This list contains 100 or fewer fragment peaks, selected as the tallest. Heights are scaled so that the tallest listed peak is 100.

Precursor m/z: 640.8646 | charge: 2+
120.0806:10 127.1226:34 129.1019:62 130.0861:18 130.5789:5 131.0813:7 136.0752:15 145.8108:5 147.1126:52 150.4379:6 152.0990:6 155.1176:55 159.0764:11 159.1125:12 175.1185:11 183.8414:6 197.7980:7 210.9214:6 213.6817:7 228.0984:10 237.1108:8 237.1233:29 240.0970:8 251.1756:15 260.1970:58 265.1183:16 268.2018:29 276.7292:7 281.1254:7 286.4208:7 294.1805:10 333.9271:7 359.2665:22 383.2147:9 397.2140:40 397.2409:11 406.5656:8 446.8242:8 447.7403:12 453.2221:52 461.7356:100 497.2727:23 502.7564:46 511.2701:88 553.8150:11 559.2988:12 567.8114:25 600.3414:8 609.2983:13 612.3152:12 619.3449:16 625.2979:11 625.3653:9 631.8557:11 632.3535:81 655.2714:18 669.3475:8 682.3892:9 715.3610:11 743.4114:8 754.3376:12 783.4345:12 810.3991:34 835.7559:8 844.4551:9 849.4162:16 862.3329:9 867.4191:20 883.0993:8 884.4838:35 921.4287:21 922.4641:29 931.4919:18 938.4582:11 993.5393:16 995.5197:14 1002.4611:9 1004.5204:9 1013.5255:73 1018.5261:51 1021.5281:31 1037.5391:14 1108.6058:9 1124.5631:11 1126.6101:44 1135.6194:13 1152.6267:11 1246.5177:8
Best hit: (+26)-KLETTGHEVLK (prob. 90%)
Modifications: an acetaldehyde adduct on the N-terminus
Precursor error: +0.8 ppm
Intensity explained: 63%
Cleavages seen: 10 of 10
Protein match: Dihydrolipoyl dehydrogenase (Fjoh_4676, A5FAU2)
Neutral mass: 1279.715 Da
Annotated peaks:
461.7356	b8++
511.2701	b9++
632.3535	precursor-NH3++
1013.5255	y9
129.1019	y1-H2O
260.1970	y2
155.1176	b1
453.2221	b8-NH3++
147.1126	y1
502.7564	b9-NH3++
1126.6101	y10
397.2140	b7++
884.4838	y8
127.1226	a1
1021.5281	b9
268.2018	b2
922.4641	b8
567.8114	b10++
359.2665	y3
130.0861	y1-NH3
993.5393	a9
251.1756	b2-NH3
995.5197	y9-H2O
783.4345	y7
559.2988	b10-NH3++
631.8557	precursor-H2O++
159.0764	int. TG
397.2409	b3
682.3892	y6
383.2147	y7-H2O++
1108.6058	y10-H2O
625.3653	y5
131.0813	int. TG-CO

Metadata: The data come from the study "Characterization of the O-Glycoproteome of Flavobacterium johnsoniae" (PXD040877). Sample species: Flavobacterium johnsoniae UW101. Sample conditions: strain: UW101; extract: SDS-PAGE gel bands, trypsin digest. Protein cleavage by trypsin. Acquired on Orbitrap Fusion Lumos.